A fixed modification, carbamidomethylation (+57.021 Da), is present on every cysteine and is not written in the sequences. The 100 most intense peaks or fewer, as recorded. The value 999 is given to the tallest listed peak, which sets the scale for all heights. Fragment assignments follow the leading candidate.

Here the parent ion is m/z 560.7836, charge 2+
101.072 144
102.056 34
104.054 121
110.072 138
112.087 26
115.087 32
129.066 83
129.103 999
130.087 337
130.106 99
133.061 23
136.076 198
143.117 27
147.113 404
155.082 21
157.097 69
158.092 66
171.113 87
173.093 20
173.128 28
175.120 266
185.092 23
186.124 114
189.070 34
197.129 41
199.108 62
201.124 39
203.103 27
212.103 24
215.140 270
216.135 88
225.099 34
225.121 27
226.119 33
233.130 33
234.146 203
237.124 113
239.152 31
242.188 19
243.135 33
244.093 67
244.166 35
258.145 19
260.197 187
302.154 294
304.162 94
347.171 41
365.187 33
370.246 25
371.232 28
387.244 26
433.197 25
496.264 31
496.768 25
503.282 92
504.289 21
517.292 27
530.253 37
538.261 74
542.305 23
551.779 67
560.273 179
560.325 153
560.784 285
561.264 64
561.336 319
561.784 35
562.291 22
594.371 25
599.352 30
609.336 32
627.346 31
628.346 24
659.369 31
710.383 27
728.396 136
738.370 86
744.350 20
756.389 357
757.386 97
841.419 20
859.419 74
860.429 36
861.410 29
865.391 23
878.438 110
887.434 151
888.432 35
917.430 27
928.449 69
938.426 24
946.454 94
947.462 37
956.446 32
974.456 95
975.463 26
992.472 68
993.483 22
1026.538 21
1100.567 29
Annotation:
147.113,y1 +K
234.146,y2 +S
365.187,y3 +M
878.438,y7
496.264,y8²⁺ +L
243.135,b2 +EL
627.346,b5 +VRE
756.389,b6 +E
887.434,b7 +M
974.456,b8 +S
129.103,y1-H2O
130.087,y1-NH3
216.135,y2-H2O
347.171,y3-H2O
861.410,y7-NH3
225.121,b2-H2O
609.336,b5-H2O
738.370,b6-H2O
956.446,b8-H2O
102.056,a1
215.140,a2
599.352,a5
728.396,a6
551.779,p-H2O²⁺
560.784,p²⁺
104.054,imm. M
112.087,imm. R-NH3
130.106,y1-H2O M+1
496.768,y8²⁺ M+1
628.346,b5 M+1
757.386,b6 M+1
888.432,b7 M+1
975.463,b8 M+1
Leading candidate: ELVREEMSK
Confidence in the match: 0.90
Close rivals: none found
Calculated mass: 1119.5594 Da
Explained intensity: 50%
Bonds covered: 6 of 8
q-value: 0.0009
Organism: Neurospora crassa
Neutral mass: 1119.553 Da
Residues the ladder does not order: V3-E5

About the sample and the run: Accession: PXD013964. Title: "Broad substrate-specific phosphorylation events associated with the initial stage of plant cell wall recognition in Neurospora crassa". This one is from Neurospora crassa. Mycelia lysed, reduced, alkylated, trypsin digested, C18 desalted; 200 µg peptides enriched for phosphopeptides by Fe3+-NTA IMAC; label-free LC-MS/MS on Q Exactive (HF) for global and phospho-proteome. Digestion enzyme: trypsin.